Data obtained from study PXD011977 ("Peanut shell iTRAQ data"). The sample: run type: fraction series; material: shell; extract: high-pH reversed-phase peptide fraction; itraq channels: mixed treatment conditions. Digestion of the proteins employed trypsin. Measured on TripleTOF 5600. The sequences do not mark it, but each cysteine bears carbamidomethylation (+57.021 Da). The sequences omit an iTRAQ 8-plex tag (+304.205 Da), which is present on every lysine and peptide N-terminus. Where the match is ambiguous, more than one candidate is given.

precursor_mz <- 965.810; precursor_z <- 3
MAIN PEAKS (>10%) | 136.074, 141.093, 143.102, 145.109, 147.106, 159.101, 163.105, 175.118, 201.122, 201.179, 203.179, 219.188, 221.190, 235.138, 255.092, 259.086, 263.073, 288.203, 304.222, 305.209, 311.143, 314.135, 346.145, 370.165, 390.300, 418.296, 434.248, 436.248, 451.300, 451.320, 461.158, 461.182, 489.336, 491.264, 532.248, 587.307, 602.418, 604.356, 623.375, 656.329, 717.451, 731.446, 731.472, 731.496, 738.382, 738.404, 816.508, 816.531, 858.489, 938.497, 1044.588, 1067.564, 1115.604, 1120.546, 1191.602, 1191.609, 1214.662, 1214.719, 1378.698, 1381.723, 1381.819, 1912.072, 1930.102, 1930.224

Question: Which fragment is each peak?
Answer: [(451.320, "y(1)"), (623.375, "y(3)"), (738.404, "y(4)"), (938.497, "y(6)"), (1067.564, "y(7)"), (418.296, "b(1)"), (489.336, "b(2)"), (602.418, "b(3)"), (731.472, "b(4)"), (1044.588, "b(7)"), (1191.609, "b(8)"), (390.300, "a(1)"), (314.135, "int PTD"), (136.074, "Y immonium")]

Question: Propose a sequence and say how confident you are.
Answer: IALEPTDM(ox)VEVYFESLDGDK
Confidence in the match: almost certain, 99%

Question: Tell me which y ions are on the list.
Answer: y1, y3, y4, y6 and y7.

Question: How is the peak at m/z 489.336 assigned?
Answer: The peak at m/z 489.336 is the ion b(2), which here means the first 2 residues (IA), charge 1+.

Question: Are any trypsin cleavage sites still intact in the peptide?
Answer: No missed sites.